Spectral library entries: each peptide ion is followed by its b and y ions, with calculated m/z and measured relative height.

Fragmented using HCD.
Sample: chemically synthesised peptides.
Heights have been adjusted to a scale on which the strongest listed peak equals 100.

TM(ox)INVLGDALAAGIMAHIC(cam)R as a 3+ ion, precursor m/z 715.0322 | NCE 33
(175.119,17) <y1>
(249.090,100) <b2>
(293.150,2) <y4²⁺>
(328.668,3) <y5²⁺>
(335.150,16) <y2>
(362.174,19) <b3>
(394.189,7) <y6²⁺>
(448.234,18) <y3>
(476.217,20) <b4>
(479.241,8) <y8²⁺>
(514.760,14) <y9²⁺>
(550.279,10) <y10²⁺>
(575.286,26) <b5>
(585.293,34) <y4>
(606.821,7) <y11²⁺>
(642.339,9) <y12²⁺>
(656.330,36) <y5>
(688.370,3) <b6>
(728.363,18) <y14²⁺>
(745.391,2) <b7>
(784.905,29) <y15²⁺>
(787.370,55) <y6>
(834.440,7) <y16²⁺>
(860.418,3) <b8>
(891.461,10) <y17²⁺>
(900.454,18) <y7>
(931.455,11) <b9>
(948.003,12) <y18²⁺>
(957.476,84) <y8>
(1028.513,78) <y9>
(1099.550,75) <y10>
(1212.634,19) <y11>
(1283.671,10) <y12>
(1455.719,17) <y14>
(1568.804,5) <y15>

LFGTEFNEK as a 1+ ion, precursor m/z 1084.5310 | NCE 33
(147.113,9) <y1>
(261.160,21) <b2>
(276.155,20) <y2>
(318.181,12) <b3>
(390.198,70) <y3>
(419.229,10) <b4>
(537.267,100) <y4>
(548.271,20) <b5>
(666.309,35) <y5>
(695.340,8) <b6>
(767.357,18) <y6>
(809.383,9) <b7>
(824.378,60) <y7>
(938.425,12) <b8>
(971.447,25) <y8>

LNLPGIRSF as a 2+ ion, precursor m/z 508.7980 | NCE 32
(228.134,63) <b2>
(338.692,18) <y6²⁺>
(341.218,4) <b3>
(395.235,2) <y7²⁺>
(409.219,2) <y3>
(522.303,1) <y4>
(579.325,13) <y5>
(676.378,100) <y6>
(789.462,13) <y7>
(903.505,5) <y8>

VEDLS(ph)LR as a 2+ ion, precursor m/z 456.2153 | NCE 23
(175.119,7) <y1>
(229.118,72) <b2>
(288.203,13) <y2>
(344.145,14) <b3>
(406.681,2) <y6²⁺>
(455.201,10) <y3>
(568.285,7) <y4>
(683.312,100) <y5>
(812.355,39) <y6>

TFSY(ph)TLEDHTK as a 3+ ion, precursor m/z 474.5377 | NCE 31
(147.113,55) <y1>
(248.160,38) <y2>
(249.123,33) <b2>
(385.219,33) <y3>
(500.246,50) <y4>
(543.729,17) <y8²⁺>
(579.185,7) <b4>
(587.245,68) <y9²⁺>
(629.289,100) <y5>
(660.779,24) <y10²⁺>
(742.373,55) <y6>
(843.421,86) <y7>
(1086.450,16) <y8>
(1173.482,7) <y9>

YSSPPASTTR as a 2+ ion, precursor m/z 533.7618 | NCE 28
(251.103,9) <b2>
(316.672,9) <y6²⁺>
(338.135,1) <b3>
(365.198,100) <y7²⁺>
(408.714,23) <y8²⁺>
(464.246,3) <y4>
(535.283,5) <y5>
(632.336,33) <y6>
(729.389,27) <y7>
(816.421,19) <y8>
(903.453,8) <y9>

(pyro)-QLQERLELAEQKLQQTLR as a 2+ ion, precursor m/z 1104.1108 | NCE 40
(175.119,100) <y1>
(225.123,27) <b2>
(288.203,14) <y2>
(353.182,100) <b3>
(389.251,20) <y3>
(482.225,22) <b4>
(517.309,13) <y4>
(638.326,30) <b5>
(645.368,25) <y5>
(751.410,7) <b6>
(758.452,37) <y6>
(781.930,18) <b13²⁺>
(863.502,24) <y14²⁺>
(880.452,49) <b7>
(886.547,14) <y7>
(993.536,34) <b8>
(1014.605,41) <y8>
(1064.573,28) <b9>
(1143.648,27) <y9>
(1193.616,58) <b10>
(1214.685,48) <y10>
(1321.675,32) <b11>
(1327.769,43) <y11>
(1449.770,25) <b12>
(1456.812,25) <y12>
(1562.854,8) <b13>
(1569.896,23) <y13>

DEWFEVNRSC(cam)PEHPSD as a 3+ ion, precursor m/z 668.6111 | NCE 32
(134.045,2) <y1>
(221.077,8) <y2>
(245.077,34) <b2>
(318.130,100) <y3>
(431.156,14) <b3>
(455.188,9) <y4>
(542.727,2) <y9²⁺>
(582.259,5) <b9²⁺>
(584.231,1) <y5>
(599.749,8) <y10²⁺>
(649.283,19) <y11²⁺>
(681.284,10) <y6>
(713.804,37) <y12²⁺>
(787.339,55) <y13²⁺>
(841.315,1) <y7>
(880.378,18) <y14²⁺>
(928.346,2) <y8>
(1198.491,1) <y10>

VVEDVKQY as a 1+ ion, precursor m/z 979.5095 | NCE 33
(199.144,40) <b2>
(310.140,12) <y2>
(328.187,9) <b3>
(438.235,43) <y3>
(443.214,100) <b4>
(537.303,8) <y4>
(542.282,20) <b5>
(652.330,5) <y5>
(670.377,5) <b6>
(798.436,32) <b7>

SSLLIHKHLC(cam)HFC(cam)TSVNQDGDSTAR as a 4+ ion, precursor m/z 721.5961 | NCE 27
(175.119,5) <y1>
(288.155,3) <b3>
(347.204,3) <y3>
(401.239,3) <b4>
(434.236,18) <y4>
(482.210,3) <y9²⁺>
(545.275,3) <b13³⁺>
(549.263,9) <y5>
(578.957,3) <b14³⁺>
(606.284,37) <y6>
(607.968,9) <b15³⁺>
(679.005,9) <b17³⁺>
(721.311,100) <y7>
(721.691,38) <b18³⁺>
(817.408,4) <b13²⁺>
(849.370,12) <y8>
(867.932,8) <b14²⁺>
(911.448,24) <b15²⁺>
(960.982,19) <b16²⁺>
(963.413,12) <y9>
(1018.004,14) <b17²⁺>

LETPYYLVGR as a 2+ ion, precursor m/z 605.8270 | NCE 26
(175.119,1) <y1>
(232.140,9) <y2>
(243.134,68) <b2>
(331.209,7) <y3>
(344.182,23) <b3>
(385.713,3) <y6²⁺>
(434.240,56) <y7²⁺>
(444.293,11) <y4>
(484.764,67) <y8²⁺>
(607.356,20) <y5>
(770.420,15) <y6>
(867.472,100) <y7>
(968.520,46) <y8>
(1097.563,6) <y9>

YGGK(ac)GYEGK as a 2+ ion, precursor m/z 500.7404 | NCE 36
(147.113,18) <y1>
(204.134,67) <y2>
(221.092,48) <b2>
(278.114,6) <b3>
(333.177,34) <y3>
(362.187,9) <y6²⁺>
(390.698,3) <y7²⁺>
(419.209,2) <y8²⁺>
(448.219,6) <b4>
(496.240,20) <y4>
(505.241,12) <b5>
(553.262,89) <y5>
(723.367,15) <y6>
(780.389,36) <y7>
(837.410,100) <y8>

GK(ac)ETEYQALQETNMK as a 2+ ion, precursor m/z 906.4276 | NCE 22
(147.113,11) <y1>
(228.134,63) <b2>
(278.153,11) <y2>
(357.177,52) <b3>
(392.196,24) <y3>
(458.225,18) <b4>
(493.244,30) <y4>
(587.267,28) <b5>
(622.286,43) <y5>
(750.330,97) <b6>
(792.864,17) <y13²⁺>
(833.375,2) <b14²⁺>
(863.429,54) <y7>
(878.389,30) <b7>
(934.466,78) <y8>
(949.426,29) <b8>
(1062.510,100) <b9>
(1190.569,24) <b10>
(1225.588,88) <y10>
(1319.611,17) <b11>
(1354.631,33) <y11>
(1420.659,9) <b12>
(1455.678,50) <y12>
(1584.721,38) <y13>
(1665.742,6) <b14>